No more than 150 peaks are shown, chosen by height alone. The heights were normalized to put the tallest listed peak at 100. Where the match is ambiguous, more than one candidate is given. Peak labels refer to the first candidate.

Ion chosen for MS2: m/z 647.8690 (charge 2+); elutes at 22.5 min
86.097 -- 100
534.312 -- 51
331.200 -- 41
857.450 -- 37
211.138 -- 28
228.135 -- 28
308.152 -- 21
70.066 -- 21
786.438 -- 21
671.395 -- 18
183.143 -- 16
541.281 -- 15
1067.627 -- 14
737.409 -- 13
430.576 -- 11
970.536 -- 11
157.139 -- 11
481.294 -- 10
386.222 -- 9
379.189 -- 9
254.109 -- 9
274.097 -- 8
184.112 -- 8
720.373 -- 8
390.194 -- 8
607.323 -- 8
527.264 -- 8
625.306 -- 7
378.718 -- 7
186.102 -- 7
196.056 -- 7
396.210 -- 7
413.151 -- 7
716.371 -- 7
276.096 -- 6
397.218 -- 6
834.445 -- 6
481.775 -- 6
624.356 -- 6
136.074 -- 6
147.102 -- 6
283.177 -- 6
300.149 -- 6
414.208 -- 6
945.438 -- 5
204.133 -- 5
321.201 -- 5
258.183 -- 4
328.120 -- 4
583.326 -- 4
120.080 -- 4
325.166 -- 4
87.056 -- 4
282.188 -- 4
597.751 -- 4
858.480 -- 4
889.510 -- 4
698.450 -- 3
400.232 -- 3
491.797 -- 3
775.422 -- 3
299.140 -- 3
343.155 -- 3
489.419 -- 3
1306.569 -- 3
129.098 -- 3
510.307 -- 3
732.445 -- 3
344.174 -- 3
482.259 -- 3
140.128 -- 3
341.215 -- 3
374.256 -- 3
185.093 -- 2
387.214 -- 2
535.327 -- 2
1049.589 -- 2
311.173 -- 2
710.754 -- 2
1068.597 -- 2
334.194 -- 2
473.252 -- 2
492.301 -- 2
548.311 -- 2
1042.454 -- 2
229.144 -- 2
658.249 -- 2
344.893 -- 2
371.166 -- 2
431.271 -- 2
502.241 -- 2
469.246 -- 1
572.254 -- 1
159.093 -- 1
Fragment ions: [(70.066, "P immonium"), (86.097, "L/I immonium"), (87.056, "N immonium"), (185.093, "internal-PS"), (228.135, "b2"), (308.152, "b3-NH3"), (331.200, "y3"), (341.215, "internal-LNI"), (534.312, "y10^2"), (541.281, "y5-NH3"), (607.323, "b6-NH3"), (624.356, "b6"), (671.395, "y6"), (720.373, "b7-NH3"), (737.409, "b7"), (786.438, "y7"), (834.445, "b8-NH3"), (857.450, "y8"), (970.536, "y9"), (1049.589, "y10-H2O"), (1067.627, "y10")]
Interpretation: INPLADLNIPSK
Match confidence: 99%
Error: -4.5 ppm | Backbone bonds with an ion: 7 of 11 | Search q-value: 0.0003 | From protein: Ciliogenesis-associated TTC17-interacting protein (LOC100578998, A0A7M7MUB5) | Position in protein: 267-278 | Organism: Apis mellifera | Order taken from the database: I1-N2, N8-I9, P10-K12

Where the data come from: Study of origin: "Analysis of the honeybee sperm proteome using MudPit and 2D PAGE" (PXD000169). Source organism: Apis mellifera. The study catalogues the proteins of honeybee sperm. Sperm was separated from seminal fluid of pooled ejaculates from sexually mature males and analysed by 2D PAGE with LC-MS of spots and by gel-free MudPIT. The sample: material: sperm; time: adult male, 2-3 weeks after emergence; method: MudPIT, strong cation exchange then C18, Agilent QTOF. Proteins were cut into peptides with trypsin.